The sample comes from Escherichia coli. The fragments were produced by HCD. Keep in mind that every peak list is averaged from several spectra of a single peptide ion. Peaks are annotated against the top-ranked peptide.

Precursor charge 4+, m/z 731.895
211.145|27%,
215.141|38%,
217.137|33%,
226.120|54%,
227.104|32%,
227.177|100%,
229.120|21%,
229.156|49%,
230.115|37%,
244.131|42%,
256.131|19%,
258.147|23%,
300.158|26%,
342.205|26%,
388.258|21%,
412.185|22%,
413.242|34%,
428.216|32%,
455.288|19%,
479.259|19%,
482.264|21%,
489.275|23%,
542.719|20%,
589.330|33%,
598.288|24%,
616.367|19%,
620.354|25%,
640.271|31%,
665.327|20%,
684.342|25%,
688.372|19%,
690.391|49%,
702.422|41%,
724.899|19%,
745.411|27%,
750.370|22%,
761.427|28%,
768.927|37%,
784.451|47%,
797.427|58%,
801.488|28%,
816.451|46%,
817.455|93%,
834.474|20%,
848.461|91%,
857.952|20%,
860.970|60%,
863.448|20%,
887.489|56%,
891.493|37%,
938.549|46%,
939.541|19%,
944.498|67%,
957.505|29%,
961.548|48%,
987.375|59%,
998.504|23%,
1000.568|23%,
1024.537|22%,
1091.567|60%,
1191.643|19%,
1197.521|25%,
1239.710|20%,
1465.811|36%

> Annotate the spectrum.
- y3, 388.258
- y5, 589.330
- y6, 702.422
- y7, 801.488
- y8, 938.549
- y11, 1239.710
- y11^2, 620.354
- y13, 1465.811
- y13^3, 489.275
- y14^2, 768.927
- y15^2, 817.455
- y16^2, 860.970
- b2, 227.177
- b4, 455.288
- b8, 797.427
- b9, 944.498
- b10, 1091.567
- y2-17, 258.147
- y13-17^2, 724.899
- int. SPA, 256.131
- int. ILD, 342.205
- int. PETSLH, 665.327
- y8 M+1, 939.541

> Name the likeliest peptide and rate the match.
LILDPGMGFFLSPAPETSLHVLSNLQK
How sure: confident